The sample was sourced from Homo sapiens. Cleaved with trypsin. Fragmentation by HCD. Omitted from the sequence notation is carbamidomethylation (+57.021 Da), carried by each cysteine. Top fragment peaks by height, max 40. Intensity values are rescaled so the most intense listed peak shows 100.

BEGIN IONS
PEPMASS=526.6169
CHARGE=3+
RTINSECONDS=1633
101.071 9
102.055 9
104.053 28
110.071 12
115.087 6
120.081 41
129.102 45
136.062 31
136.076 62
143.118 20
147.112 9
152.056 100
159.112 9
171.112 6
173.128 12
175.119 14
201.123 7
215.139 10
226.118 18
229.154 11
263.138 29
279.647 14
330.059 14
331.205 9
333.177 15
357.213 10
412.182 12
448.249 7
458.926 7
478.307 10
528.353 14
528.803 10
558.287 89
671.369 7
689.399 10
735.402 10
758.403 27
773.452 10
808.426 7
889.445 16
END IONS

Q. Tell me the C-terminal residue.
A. Residue: lysine (K).

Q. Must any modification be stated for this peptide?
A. No, none.

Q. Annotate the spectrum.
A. y1 147.112, y3 333.177, y5 558.287, y5++ 279.647, y6 671.369, y7 758.403, y8 889.445, b2 171.112, b6 689.399, y1-H2O 129.102, a2 143.118, internal-PQGE 412.182, Imm-Q 101.071, Imm-E 102.055, Imm-M 104.053, Imm-Y 136.076

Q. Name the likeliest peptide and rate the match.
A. GIKQVYMSLPQGEK
Assignment confidence: very high, 99%

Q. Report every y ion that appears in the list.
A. y1, y3, y5, y6, y7 and y8.

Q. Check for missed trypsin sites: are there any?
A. Missed cleavage count: 1; located after K3.